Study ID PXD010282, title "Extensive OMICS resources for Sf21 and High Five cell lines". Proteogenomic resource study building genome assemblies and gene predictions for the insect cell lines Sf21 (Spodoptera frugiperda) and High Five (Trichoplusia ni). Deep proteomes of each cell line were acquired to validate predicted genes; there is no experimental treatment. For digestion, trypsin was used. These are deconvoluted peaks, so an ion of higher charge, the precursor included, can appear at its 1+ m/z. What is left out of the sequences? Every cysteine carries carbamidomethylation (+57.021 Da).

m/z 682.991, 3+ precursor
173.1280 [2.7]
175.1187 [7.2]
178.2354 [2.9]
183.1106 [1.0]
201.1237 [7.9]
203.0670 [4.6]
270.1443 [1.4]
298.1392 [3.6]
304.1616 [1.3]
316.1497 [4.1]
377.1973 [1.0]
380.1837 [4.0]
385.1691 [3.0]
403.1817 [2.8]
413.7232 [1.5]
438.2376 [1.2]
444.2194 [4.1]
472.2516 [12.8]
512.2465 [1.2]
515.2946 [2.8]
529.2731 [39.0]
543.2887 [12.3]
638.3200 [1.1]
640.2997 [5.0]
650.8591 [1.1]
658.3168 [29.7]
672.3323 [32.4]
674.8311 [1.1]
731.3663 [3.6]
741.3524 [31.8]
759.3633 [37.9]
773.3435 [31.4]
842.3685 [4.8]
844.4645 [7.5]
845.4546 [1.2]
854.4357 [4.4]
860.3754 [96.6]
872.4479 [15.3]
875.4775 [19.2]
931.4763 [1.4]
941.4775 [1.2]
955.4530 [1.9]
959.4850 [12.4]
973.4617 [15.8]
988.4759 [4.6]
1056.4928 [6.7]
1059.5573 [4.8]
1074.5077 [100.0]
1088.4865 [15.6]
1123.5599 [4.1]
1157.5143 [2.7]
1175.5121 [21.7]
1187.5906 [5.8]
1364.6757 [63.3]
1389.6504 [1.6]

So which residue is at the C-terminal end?
Arginine [R].

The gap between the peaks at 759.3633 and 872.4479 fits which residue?
The peaks are 113.0846 apart, matching leucine or isoleucine (L/I) with residue mass 113.0841.

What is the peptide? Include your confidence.
RAESVESLSDISDEGPAER, 99%

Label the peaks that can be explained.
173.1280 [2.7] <int(SL-CO)>
175.1187 [7.2] <y1>
178.2354 [2.9] <n/a>
183.1106 [1.0] <n/a>
201.1237 [7.9] <int(SL)>
203.0670 [4.6] <int(SD)>
270.1443 [1.4] <n/a>
298.1392 [3.6] <int(PAE)>
304.1616 [1.3] <y2>
316.1497 [4.1] <int(ESV)>
377.1973 [1.0] <n/a>
380.1837 [4.0] <b7(2+)>
385.1691 [3.0] <n/a>
403.1817 [2.8] <int(SVES)>
413.7232 [1.5] <n/a>
438.2376 [1.2] <n/a>
444.2194 [4.1] <b4>
472.2516 [12.8] <y4>
512.2465 [1.2] <y5-NH3>
515.2946 [2.8] <a5>
529.2731 [39.0] <y5>
543.2887 [12.3] <b5>
638.3200 [1.1] <n/a>
640.2997 [5.0] <y6-H2O>
650.8591 [1.1] <n/a>
658.3168 [29.7] <y6>
672.3323 [32.4] <b6>
674.8311 [1.1] <n/a>
731.3663 [3.6] <a7>
741.3524 [31.8] <b7-H2O>
759.3633 [37.9] <b7>
773.3435 [31.4] <y7>
842.3685 [4.8] <y8-H2O>
844.4645 [7.5] <n/a>
845.4546 [1.2] <n/a>
854.4357 [4.4] <b8-H2O>
860.3754 [96.6] <y8>
872.4479 [15.3] <b8>
875.4775 [19.2] <n/a>
931.4763 [1.4] <n/a>
941.4775 [1.2] <b9-H2O>
955.4530 [1.9] <y9-H2O>
959.4850 [12.4] <b9>
973.4617 [15.8] <y9>
988.4759 [4.6] <n/a>
1056.4928 [6.7] <b10-H2O>
1059.5573 [4.8] <n/a>
1074.5077 [100.0] <b10>
1088.4865 [15.6] <y10>
1123.5599 [4.1] <n/a>
1157.5143 [2.7] <y11-H2O>
1175.5121 [21.7] <y11>
1187.5906 [5.8] <b11>
1364.6757 [63.3] <n/a>
1389.6504 [1.6] <b13>